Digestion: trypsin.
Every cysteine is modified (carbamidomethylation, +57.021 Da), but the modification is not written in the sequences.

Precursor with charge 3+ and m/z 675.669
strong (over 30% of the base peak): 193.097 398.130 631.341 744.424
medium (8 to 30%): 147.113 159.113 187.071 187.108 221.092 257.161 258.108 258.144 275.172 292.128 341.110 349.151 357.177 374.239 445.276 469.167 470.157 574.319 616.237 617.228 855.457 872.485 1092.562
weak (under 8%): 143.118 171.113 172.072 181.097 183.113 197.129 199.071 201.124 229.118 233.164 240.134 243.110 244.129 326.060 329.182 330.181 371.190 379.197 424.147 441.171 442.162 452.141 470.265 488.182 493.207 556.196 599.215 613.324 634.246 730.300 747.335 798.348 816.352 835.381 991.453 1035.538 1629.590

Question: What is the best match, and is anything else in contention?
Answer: EDNGAFLSVGYQIGEAVQK
Confidence in the match: firm

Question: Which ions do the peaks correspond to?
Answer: 147.113 (y1), 275.172 (y2), 374.239 (y3), 445.276 (y4), 574.319 (y5), 631.341 (y6), 744.424 (y7), 872.485 (y8), 1035.538 (y9), 1092.562 (y10), 634.246 (b6), 747.335 (b7), 257.161 (y2-H2O), 258.144 (y2-NH3), 613.324 (y6-H2O), 855.457 (y8-NH3), 341.110 (b3-H2O), 398.130 (b4-H2O), 469.167 (b5-H2O), 470.157 (b5-NH3), 616.237 (b6-H2O), 730.300 (b7-NH3), 816.352 (b8-H2O), 143.118 (internal-IG-CO), 159.113 (internal-SV-CO), 171.113 (internal-IG), 172.072 (internal-NG), 183.113 (internal-LS-H2O), 187.071 (internal-GE), 187.108 (internal-SV), 193.097 (internal-GY-CO), 201.124 (internal-LS), 221.092 (internal-GY), 243.110 (internal-NGA), 244.129 (internal-SVG), 258.108 (internal-GEA), 292.128 (internal-YQ), 349.151 (internal-GYQ), 357.177 (internal-GEAV), 371.190 (internal-IGEA)